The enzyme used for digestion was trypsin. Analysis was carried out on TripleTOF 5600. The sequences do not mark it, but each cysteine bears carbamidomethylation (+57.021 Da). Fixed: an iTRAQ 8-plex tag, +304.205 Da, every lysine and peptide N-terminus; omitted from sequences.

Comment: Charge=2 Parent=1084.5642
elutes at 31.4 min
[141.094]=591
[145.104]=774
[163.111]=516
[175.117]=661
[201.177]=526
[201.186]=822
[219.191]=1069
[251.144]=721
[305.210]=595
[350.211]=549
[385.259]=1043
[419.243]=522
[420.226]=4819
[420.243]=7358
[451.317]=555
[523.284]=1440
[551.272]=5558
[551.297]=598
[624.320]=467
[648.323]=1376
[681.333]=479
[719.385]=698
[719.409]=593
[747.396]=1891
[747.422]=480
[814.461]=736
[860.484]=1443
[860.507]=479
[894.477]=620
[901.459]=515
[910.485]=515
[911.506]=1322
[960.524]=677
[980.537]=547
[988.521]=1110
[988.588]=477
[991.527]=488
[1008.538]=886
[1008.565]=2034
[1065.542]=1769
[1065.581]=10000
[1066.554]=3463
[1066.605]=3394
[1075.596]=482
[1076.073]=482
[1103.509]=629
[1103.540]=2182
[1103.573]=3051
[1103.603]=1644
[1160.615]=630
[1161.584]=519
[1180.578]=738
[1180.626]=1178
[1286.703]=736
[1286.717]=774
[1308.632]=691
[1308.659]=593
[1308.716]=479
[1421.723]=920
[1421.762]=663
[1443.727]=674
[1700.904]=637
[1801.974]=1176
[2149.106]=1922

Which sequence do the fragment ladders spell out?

Precursor m/z 1084.5642 at 2+ works out to 2167.114 Da neutral mass.

y series, reading in from the C-terminus, initial value water plus a proton (19.018):
y1 175.117: +156.099 = R
y3 385.259: +210.142 = a gap, perhaps L/I + P
y ion 814.461: +429.202 = a gap, not read here
y ion 911.506: +97.045 = P
y ion 1008.565: +97.059 = P
y ion 1065.581: +57.016 = G
y ion 1180.626: +115.045 = D
y ion 1421.762: +241.136 = a gap, perhaps L/I + Q
From the final y ion to the whole peptide (MH+): 746.36 = a gap, not read here

b ladder, read from the N-terminal end, beginning with a proton (1.007):
b1 420.243: +419.236 = D with the terminal +304.21
b2 551.272: +131.029 = M
b3 648.323: +97.051 = P
b4 747.396: +99.073 = V
b5 860.484: +113.088 = L/I
b7 1103.573: +243.089 = a gap, perhaps D + Q, or E + N, or G + W

From b 860.484, y 1180.626 and the neutral mass: 128.02 = Q

Together the steps give DMPVLQDGPP<429.202><210.142>R, with each open stretch written as its mass. Each L may be isoleucine.

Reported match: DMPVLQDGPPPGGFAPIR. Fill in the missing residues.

The gap of 429.202 is PGGFA, calculated 429.201.
The gap of 210.142 is PI, calculated 210.137.
Whole peptide: calculated 2167.140 Da, measured 2167.114.

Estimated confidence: 99%
Ions assigned: 175.12 y1 | 385.26 y3 | 814.46 y8 | 911.51 y9 | 1008.57 y10 | 1065.58 y11 | 1180.63 y12 | 1308.66 y13 | 1421.76 y14 | 420.24 b1 | 551.27 b2 | 648.32 b3 | 747.40 b4 | 860.48 b5 | 1103.57 b7 | 1160.62 b8 | 894.48 y9-NH3 | 991.53 y10-NH3 | 523.28 a2 | 719.41 a4 | 1076.07 p-NH3^2 | 305.21 intact tag